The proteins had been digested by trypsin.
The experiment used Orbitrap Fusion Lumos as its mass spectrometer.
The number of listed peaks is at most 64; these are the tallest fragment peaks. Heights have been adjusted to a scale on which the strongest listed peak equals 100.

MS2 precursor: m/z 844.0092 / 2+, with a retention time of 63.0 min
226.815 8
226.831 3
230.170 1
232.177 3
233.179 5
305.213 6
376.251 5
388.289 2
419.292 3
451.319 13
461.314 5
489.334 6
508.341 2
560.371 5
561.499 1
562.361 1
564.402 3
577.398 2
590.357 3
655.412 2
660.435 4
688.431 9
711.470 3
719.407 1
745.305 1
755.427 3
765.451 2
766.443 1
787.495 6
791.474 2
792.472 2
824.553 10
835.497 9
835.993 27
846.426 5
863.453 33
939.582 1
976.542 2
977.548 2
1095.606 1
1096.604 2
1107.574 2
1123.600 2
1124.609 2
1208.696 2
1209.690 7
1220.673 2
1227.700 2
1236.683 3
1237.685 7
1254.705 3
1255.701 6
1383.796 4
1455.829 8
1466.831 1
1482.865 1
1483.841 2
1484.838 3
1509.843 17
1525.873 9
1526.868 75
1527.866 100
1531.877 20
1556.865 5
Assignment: (tmtpro)-REGTDLFLK(tmtpro)
Assignment confidence: probable, 90%
Mods: a TMTpro tag on the N-terminus and a TMTpro tag on K9 | Calculated monoisotopic mass: 1685.9962 Da | Precursor mass error: +4.6 ppm | Explained intensity: 21% | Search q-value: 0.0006 | Order taken from the database: G3-T4
Annotation:
226.815 8 ?
226.831 3 ?
230.170 1 ?
232.177 3 ?
233.179 5 ?
305.213 6 cleaved tag
376.251 5 ?
388.289 2 ?
419.292 3 ?
451.319 13 y1
461.314 5 b1
489.334 6 ?
508.341 2 ?
560.371 5 ?
561.499 1 ?
562.361 1 a2
564.402 3 y2
577.398 2 ?
590.357 3 b2
655.412 2 ?
660.435 4 ?
688.431 9 ?
711.470 3 y3
719.407 1 ?
745.305 1 ?
755.427 3 ?
765.451 2 ?
766.443 1 ?
787.495 6 ?
791.474 2 ?
792.472 2 ?
824.553 10 y4
835.497 9 p-NH3²⁺
835.993 27 ?
846.426 5 b5-NH3
863.453 33 b5
939.582 1 y5
976.542 2 b6
977.548 2 ?
1095.606 1 a7
1096.604 2 ?
1107.574 2 ?
1123.600 2 b7
1124.609 2 b7 isotope
1208.696 2 a8
1209.690 7 ?
1220.673 2 ?
1227.700 2 ?
1236.683 3 b8
1237.685 7 ?
1254.705 3 ?
1255.701 6 ?
1383.796 4 ?
1455.829 8 ?
1466.831 1 ?
1482.865 1 ?
1483.841 2 ?
1484.838 3 ?
1509.843 17 ?
1525.873 9 ?
1526.868 75 ?
1527.866 100 ?
1531.877 20 ?
1556.865 5 ?